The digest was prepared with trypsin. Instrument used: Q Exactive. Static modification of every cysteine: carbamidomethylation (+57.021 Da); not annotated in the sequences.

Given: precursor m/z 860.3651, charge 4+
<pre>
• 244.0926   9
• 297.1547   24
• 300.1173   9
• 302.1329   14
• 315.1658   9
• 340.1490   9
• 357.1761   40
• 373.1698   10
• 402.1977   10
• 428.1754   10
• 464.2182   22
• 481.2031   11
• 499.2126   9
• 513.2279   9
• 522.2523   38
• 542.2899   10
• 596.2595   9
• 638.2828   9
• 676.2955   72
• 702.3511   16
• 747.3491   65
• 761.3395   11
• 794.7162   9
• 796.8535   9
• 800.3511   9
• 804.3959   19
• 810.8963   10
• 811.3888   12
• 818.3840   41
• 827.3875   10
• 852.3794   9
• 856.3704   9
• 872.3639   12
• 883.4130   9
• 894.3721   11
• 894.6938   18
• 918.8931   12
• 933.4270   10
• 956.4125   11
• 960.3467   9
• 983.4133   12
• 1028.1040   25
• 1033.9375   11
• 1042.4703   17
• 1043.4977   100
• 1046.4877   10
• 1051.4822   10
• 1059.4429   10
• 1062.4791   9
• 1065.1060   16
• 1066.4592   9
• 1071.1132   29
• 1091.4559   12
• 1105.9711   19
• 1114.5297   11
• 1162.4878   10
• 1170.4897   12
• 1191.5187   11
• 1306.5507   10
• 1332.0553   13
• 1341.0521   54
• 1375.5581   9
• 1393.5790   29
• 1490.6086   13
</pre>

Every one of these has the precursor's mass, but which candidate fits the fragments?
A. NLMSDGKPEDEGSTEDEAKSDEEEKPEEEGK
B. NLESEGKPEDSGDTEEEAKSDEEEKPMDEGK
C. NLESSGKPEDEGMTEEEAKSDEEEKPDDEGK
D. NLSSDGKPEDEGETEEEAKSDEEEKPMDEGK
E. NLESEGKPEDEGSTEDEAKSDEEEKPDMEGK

(E)
For the b and y ions, the match counts are 1 for A, 16 for B, 3 for C, 14 for D and 21 for E.

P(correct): 99%
Marked peaks: 676.2955 y6, 1341.0521 y24 2+, 357.1761 b3, 1071.1132 y29 3+, 1393.5790 y12, 1028.1040 y28 3+, 464.2182 y4, 1105.9711 y20 2+, 804.3959 y7, 1332.0553 y24-H2O 2+, 1170.4897 y21 2+, 918.8931 y16 2+, 983.4133 y17 2+, 1033.9375 y18 2+, 894.3721 y24 3+, 761.3395 y13 2+, 1191.5187 y10, 933.4270 y8, 1306.5507 y11, 402.1977 SEGK internal, 315.1658 y3-H2O, 596.2595 y10 2+, 852.3794 y15-H2O 2+, 1062.4791 y9, 796.8535 y14 2+, 1375.5581 y12-H2O, 340.1490 b3-NH3